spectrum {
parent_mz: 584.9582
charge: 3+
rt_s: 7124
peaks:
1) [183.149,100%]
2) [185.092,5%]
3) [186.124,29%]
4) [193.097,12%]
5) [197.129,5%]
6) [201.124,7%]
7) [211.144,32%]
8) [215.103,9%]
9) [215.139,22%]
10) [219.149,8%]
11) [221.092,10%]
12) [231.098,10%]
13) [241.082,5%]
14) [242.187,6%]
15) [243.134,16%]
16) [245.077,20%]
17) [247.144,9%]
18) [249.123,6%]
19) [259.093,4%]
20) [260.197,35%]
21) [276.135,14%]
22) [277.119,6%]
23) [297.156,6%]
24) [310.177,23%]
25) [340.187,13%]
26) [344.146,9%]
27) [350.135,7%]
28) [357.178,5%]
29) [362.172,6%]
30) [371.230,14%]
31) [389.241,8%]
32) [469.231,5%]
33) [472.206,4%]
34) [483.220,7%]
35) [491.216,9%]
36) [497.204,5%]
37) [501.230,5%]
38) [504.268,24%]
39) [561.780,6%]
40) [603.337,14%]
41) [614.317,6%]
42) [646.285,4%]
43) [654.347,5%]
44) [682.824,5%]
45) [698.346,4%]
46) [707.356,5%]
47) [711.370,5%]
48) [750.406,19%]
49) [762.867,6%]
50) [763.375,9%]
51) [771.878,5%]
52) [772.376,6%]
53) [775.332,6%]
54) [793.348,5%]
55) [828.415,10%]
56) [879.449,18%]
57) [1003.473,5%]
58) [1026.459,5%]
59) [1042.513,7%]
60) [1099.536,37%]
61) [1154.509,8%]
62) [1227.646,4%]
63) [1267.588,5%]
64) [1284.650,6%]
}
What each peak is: 260.197 is y2 +IK; 389.241 is y3 +E; 504.268 is y4 +D; 603.337 is y5 +V; 750.406 is y6 +F; 879.449 is y7 +E; 1042.513 is y8 +Y; 1099.536 is y9 +G; 614.317 is y10(2+) +K; 1284.650 is y11 +G; 707.356 is y12(2+) +E; 771.878 is y13(2+) +E; 828.415 is y14(2+) +L; 211.144 is b2 +PL; 340.187 is b3 +E; 469.231 is b4 +E; 654.347 is b6 +GK; 711.370 is b7 +G; 1003.473 is b9 +YE; 682.824 is b12(2+) +FVD; 242.187 is y2-H2O; 371.230 is y3-H2O; 698.346 is y12-H2O(2+); 762.867 is y13-H2O(2+); 183.149 is a2; 186.124 is internal GK; 193.097 is internal GY-CO; 215.103 is internal VD; 215.139 is internal LE-CO; 219.149 is internal FV-CO; 221.092 is internal GY; 231.098 is internal EE-CO; 241.082 is internal EE-H2O; 243.134 is internal LE; 245.077 is internal DE; 247.144 is internal FV; 249.123 is internal EF-CO; 259.093 is internal EE; 277.119 is internal EF; 344.146 is internal VDE; 350.135 is internal GYE; 362.172 is internal FVD; 491.216 is internal EFVD; 497.204 is internal GYEF; 763.375 is y13-H2O(2+) M+1; 772.376 is y13(2+) M+1
Interpretation: PLEEGKGYEFVDEIK
Estimated confidence: 99%
PTMs: none; Formula: C80H121N17O27; Monoisotopic mass: 1751.8618 Da; Mass error: -5.1 ppm; Backbone bonds with an ion: 13 of 14; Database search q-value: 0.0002; Protein: Elongation factor G (fusA-1, Q8KAG9); Position in protein: 523-537; Precursor neutral mass: 1751.853 Da

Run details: The sample derives from Chlorobaculum tepidum TLS. Experimental condition: material: whole cell lysate; time: 20 hours post incubation. Enzyme: trypsin. Fragmentation was carried out by HCD.